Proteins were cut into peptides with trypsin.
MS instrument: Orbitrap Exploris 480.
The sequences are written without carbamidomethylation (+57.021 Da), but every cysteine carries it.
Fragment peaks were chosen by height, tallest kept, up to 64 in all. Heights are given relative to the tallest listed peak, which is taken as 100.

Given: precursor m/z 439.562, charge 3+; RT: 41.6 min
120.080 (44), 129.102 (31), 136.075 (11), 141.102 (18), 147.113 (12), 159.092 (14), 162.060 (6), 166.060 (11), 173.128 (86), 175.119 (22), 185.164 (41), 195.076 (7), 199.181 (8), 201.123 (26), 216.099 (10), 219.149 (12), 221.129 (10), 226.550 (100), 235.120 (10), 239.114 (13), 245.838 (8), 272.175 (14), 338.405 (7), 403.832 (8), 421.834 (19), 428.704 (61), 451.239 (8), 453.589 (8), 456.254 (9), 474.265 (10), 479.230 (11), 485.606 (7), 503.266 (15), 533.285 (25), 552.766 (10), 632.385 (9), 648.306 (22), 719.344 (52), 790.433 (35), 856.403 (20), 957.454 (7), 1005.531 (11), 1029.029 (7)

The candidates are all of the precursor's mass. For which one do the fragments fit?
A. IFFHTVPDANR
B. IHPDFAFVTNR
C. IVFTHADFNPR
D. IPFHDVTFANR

The answer is IVFTHADFNPR, option C. Per candidate, the matched b and y ions number 1 for A, 1 for B, 10 for C and 1 for D.

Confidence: very high, 99%
Annotated peaks:
175.119,y1
272.175,y2
533.285,y4
648.306,y5
719.344,y6
856.403,y7
428.704,y7²⁺
957.454,y8
479.230,y8²⁺
552.766,y9²⁺
185.164,a2
120.080,F immonium